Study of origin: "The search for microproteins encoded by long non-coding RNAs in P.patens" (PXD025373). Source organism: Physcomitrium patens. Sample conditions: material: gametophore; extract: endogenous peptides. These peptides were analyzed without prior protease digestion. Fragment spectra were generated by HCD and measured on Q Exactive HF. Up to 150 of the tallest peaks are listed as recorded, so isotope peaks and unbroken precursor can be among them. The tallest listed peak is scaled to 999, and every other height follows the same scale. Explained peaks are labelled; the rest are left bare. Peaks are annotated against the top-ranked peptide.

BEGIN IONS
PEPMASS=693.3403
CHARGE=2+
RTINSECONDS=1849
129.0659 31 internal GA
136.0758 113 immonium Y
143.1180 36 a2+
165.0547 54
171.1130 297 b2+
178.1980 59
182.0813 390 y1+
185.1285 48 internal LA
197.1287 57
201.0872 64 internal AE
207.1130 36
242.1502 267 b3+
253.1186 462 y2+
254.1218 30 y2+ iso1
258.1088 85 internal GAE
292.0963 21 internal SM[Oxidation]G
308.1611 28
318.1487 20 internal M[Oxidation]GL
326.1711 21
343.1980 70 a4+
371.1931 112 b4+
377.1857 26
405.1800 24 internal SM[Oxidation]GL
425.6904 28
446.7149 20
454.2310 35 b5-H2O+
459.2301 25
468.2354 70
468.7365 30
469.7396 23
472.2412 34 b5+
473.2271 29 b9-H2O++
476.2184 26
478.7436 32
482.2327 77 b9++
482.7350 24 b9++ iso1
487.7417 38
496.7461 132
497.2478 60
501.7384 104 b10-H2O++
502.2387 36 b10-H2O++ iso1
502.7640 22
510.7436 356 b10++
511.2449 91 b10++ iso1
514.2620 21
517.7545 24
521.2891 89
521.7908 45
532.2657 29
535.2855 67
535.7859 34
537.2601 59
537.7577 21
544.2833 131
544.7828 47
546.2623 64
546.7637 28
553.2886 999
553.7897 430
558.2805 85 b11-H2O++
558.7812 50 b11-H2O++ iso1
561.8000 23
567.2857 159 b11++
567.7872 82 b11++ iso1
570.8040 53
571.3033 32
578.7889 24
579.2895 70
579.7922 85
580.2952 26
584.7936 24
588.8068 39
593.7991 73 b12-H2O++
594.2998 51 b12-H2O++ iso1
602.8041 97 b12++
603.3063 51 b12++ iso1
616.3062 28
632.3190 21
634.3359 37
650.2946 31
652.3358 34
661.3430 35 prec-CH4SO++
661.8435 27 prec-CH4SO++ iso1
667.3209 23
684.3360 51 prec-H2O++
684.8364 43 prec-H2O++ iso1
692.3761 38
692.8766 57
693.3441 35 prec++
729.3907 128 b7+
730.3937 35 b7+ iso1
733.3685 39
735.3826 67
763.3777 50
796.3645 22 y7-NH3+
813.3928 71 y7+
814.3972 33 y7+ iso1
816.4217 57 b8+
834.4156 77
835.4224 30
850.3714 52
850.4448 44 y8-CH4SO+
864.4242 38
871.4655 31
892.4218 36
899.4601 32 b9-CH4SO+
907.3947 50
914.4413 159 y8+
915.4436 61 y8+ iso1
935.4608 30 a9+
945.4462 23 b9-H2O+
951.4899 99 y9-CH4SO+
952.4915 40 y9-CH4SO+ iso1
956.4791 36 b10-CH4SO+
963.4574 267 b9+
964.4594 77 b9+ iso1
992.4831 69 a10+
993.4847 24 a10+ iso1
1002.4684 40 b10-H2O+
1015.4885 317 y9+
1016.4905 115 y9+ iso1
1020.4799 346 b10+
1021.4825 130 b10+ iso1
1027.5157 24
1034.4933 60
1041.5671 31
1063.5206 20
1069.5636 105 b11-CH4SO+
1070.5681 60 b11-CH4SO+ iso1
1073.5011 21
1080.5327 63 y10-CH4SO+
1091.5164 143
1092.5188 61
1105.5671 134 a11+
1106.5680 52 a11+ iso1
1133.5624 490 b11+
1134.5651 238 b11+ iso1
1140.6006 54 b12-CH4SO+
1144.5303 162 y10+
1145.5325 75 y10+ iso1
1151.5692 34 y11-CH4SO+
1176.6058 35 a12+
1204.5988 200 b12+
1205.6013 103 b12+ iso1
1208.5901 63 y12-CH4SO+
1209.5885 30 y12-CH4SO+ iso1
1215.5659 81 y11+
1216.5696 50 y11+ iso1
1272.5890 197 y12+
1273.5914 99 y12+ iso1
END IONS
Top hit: LGAETTRSM[Oxidation]GLAY (firm)
Modified residues: oxidation on M9
Molecular formula: C58H96N16O21S
Theoretical neutral mass: 1384.6657 Da
Precursor mass error: +0.3 ppm
Matched intensity: 66%
Bonds covered: 12 of 12
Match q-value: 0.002
Source protein: Photosystem I iron-sulfur center (psaC, Q6YXQ2)
Protein's organism: Physcomitrium patens
Neutral mass: 1384.666 Da